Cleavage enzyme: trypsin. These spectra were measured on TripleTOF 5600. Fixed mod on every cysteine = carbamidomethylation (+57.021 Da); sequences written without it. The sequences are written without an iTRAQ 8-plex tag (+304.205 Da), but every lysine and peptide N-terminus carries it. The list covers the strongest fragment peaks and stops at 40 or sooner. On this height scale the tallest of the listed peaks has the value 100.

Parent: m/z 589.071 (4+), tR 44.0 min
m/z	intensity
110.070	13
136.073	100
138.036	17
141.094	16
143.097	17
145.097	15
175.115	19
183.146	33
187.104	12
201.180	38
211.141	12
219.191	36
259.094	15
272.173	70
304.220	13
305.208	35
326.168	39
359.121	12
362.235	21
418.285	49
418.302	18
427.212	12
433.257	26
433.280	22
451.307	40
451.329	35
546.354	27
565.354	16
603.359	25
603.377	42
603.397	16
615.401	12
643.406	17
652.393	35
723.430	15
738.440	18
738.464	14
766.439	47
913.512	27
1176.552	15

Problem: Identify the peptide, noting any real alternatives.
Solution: LQGYFPIDASSFASNK
Probability: 0.99

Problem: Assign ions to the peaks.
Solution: {"y2": 565.35, "y3": 652.39, "y4": 723.43, "b1": 418.30, "b2": 546.35, "b3": 603.38, "b4": 766.44, "b5": 913.51, "imm. Y": 136.07}

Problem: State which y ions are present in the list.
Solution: y2, y3 and y4.

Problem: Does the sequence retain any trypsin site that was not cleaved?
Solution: No missed cleavages.

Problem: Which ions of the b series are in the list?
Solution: b1, b2, b3, b4 and b5.